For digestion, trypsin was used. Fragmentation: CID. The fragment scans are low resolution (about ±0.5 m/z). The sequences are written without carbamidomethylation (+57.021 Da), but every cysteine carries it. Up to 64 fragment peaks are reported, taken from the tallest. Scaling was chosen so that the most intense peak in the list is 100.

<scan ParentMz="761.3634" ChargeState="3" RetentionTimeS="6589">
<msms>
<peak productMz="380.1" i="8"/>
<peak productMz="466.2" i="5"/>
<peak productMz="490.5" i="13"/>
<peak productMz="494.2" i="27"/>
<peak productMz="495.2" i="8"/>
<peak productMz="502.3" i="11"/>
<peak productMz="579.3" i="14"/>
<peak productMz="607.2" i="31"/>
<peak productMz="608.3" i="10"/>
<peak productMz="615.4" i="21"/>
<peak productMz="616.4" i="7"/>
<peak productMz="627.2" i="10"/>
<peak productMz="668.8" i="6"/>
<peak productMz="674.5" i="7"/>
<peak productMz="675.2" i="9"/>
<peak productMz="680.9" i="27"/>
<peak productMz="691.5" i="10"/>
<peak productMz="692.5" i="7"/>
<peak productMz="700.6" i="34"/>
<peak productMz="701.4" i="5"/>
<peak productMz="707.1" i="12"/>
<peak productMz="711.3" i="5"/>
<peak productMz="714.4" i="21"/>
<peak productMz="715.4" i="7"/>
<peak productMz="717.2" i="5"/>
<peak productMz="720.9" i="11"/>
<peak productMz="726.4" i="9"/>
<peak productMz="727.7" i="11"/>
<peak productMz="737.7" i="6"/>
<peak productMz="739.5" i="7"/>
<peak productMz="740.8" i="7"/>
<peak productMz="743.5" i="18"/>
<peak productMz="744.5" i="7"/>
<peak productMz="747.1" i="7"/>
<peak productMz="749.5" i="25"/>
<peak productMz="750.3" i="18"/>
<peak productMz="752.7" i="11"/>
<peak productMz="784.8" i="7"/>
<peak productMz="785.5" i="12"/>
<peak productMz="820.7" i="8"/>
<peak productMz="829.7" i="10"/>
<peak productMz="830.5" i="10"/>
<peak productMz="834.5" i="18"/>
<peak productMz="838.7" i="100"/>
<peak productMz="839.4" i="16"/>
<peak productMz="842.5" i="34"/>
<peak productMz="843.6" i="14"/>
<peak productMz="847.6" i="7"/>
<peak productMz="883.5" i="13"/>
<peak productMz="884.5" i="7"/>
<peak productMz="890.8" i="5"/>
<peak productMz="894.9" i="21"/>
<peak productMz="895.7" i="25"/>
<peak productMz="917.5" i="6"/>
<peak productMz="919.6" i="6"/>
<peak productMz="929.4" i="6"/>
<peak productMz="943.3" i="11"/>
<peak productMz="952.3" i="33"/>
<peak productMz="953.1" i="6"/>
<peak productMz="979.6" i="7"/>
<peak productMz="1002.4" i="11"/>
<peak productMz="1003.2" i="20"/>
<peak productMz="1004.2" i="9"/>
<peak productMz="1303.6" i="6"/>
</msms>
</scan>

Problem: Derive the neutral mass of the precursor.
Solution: 2281.068 Da, which is the difference m/z − 1.00728 multiplied by 3.

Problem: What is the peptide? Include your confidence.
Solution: (-17.03)-QMHNIFEFGTDHGAVLVNNR
Conf.: 99%
Lower-ranked matches: none

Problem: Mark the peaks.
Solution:
mz,ion
380.1,b3
466.2,a4
490.5,y9^2+
494.2,b4
495.2,b4 M+1
502.3,y4
607.2,b5
608.3,b5 M+1
615.4,y5
616.4,y5 M+1
627.2,y12^2+
680.9,y18^3+
691.5,y13-H2O^2+
700.6,y13^2+
714.4,y6
715.4,y6 M+1
720.9,b12^2+
749.5,b13^2+
784.8,b14^2+
785.5,y7
829.7,y15-H2O^2+
834.5,b15^2+
838.7,y15^2+
842.5,y8
843.6,y8 M+1
883.5,b7
884.5,b7 M+1
894.9,y16^2+
952.3,y17^2+
979.6,y9
1303.6,b11

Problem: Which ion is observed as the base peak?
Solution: m/z 838.7 is assigned as y15^2+, that is, the last 15 residues (FEFGTDHGAVLVNNR), charge 2+.

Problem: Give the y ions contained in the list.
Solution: y4, y5, y6, y7, y8, y9, y12, y13, y15, y16, y17 and y18.

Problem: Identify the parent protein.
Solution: Tyrosine--tRNA ligase (tyrS, A6QHR2), residues 106 to 125.

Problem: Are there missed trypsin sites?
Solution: None were missed.